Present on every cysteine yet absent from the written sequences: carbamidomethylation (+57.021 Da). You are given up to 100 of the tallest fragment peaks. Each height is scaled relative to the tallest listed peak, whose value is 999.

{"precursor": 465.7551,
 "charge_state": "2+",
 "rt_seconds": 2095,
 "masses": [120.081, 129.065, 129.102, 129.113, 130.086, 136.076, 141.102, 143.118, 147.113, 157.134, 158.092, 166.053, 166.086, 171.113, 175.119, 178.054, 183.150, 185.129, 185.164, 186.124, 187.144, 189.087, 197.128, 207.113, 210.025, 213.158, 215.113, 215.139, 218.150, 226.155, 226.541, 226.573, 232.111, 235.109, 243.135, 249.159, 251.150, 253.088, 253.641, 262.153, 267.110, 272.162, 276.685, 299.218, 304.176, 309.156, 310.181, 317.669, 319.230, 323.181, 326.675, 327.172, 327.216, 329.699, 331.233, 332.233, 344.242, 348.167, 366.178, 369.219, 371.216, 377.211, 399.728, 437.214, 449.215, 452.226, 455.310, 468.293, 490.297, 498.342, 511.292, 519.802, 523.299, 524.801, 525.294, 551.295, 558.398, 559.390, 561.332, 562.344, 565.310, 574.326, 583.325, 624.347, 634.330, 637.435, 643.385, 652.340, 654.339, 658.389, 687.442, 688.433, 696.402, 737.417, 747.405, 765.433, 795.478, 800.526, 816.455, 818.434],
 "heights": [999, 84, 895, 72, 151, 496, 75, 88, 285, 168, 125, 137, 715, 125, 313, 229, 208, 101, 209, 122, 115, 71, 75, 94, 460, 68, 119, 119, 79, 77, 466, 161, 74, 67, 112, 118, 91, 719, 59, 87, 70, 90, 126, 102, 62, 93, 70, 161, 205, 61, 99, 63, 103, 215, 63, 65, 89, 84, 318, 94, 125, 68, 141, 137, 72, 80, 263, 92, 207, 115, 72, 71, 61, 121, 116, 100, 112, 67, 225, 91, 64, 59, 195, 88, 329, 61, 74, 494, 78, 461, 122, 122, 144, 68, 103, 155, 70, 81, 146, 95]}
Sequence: KGHEVTIF - 0.98
PTMs: none
Molecular formula: C43H67N11O12
Calculated monoisotopic mass: 929.4971 Da
Precursor error: -1.5 ppm
Backbone bonds with an ion: 6 of 7
From protein: Uncharacterized protein (Ferpe_0829, H9UBQ2)
Measured neutral mass: 929.496 Da
Fragment assignments:
imm F 120.081
y1 166.086
b2 186.124
b6-18^2 317.669
b3 323.181
b6^2 326.675
int. HEV-18 348.167
int. HEV 366.178
b4 452.226
a5 523.299
b5 551.295
a6 624.347
b6-18 634.330
b6 652.340
b7 765.433

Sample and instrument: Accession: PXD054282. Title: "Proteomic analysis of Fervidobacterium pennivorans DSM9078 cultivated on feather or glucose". Sample species: Fervidobacterium pennivorans DSM 9078. Recorded for this sample: strain: DSM 9078; genome: CP003260. Proteins were digested with trypsin. What were the spectra measured on? Orbitrap Exploris 480.